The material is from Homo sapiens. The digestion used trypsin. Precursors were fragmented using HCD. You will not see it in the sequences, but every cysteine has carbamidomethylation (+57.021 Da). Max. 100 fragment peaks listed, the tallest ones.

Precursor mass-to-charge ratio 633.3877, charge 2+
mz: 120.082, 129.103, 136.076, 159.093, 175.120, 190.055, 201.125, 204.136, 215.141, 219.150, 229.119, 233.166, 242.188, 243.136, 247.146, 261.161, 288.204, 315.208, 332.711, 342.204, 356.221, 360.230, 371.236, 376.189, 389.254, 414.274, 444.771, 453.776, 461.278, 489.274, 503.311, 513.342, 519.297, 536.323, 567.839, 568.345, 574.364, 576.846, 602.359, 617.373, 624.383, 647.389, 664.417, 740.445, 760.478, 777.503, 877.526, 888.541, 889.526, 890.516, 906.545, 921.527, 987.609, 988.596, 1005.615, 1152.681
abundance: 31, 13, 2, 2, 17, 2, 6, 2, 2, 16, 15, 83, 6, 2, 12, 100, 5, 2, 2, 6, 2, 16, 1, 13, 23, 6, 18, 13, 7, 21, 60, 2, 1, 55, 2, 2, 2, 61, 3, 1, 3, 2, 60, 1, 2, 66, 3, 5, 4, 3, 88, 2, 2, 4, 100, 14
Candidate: IFVELKFTLR
Match probability: 99%
Not ruled out: -
Modified residues: none
Elemental formula: C62H100N14O14
Error: +5.1 ppm
Bonds covered: 9 of 9
Measured neutral mass: 1264.761 Da
Assigned peaks: 175.120 y(1); 288.204 y(2); 389.254 y(3); 536.323 y(4); 664.417 y(5); 332.711 y(5)^2; 777.503 y(6); 906.545 y(7); 453.776 y(7)^2; 1005.615 y(8); 503.311 y(8)^2; 1152.681 y(9); 576.846 y(9)^2; 261.161 b(2); 360.230 b(3); 489.274 b(4); 602.359 b(5); 877.526 b(7); 519.297 y(4)-17; 647.389 y(5)-17; 760.478 y(6)-17; 888.541 y(7)-18; 889.526 y(7)-17; 444.771 y(7)-18^2; 987.609 y(8)-18; 988.596 y(8)-17; 567.839 y(9)-18^2; 233.166 a(2); 461.278 a(4); 574.364 a(5); 624.383 precursor-18^2; 201.125 internal VE-28; 215.141 internal TL; 219.150 internal FV-28; 229.119 internal VE; 242.188 internal LK; 243.136 internal EL; 247.146 internal FV; 342.204 internal VEL; 376.189 internal FVE; 120.082 Imm-F; 568.345 y(9)-18^2 iso1